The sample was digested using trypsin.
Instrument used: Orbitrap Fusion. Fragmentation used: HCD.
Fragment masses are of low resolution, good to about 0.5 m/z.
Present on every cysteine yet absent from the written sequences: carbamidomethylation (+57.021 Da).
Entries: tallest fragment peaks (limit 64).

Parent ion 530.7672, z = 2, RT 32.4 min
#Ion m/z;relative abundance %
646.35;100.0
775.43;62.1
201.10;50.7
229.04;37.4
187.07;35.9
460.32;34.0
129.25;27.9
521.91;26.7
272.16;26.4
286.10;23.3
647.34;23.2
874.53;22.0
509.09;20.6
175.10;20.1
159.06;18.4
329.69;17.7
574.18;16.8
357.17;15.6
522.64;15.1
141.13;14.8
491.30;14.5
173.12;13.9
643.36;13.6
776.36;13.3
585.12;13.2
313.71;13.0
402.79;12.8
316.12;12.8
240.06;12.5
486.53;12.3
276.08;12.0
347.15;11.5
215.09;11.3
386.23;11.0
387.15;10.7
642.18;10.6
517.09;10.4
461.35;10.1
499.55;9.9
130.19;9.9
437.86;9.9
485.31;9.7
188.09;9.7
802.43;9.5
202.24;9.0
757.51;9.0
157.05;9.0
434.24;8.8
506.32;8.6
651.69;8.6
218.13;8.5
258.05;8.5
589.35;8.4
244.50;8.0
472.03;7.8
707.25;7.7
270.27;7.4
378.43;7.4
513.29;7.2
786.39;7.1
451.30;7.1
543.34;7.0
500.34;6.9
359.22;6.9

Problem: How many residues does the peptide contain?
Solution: It has 10 residues.

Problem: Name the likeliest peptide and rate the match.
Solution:
1) ADVEGELATR [99%]

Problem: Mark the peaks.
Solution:
- y6, 646.35
- y7, 775.43
- b2, 187.07
- y4, 460.32
- precursor-H2O^2+, 521.91
- b3, 286.10
- y6 isotope, 647.34
- y8, 874.53
- y1, 175.10
- a2, 159.06
- y7 isotope, 776.36
- y2, 276.08
- y3, 347.15
- y4 isotope, 461.35
- y8^2+, 437.86
- a3, 258.05
- y5, 589.35

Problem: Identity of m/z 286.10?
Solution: The peak at m/z 286.10 is the ion b3, which here means the first 3 residues (ADV), charge 1+.

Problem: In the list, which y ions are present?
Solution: y1, y2, y3, y4, y5, y6, y7 and y8.

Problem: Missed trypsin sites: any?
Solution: Count: 0.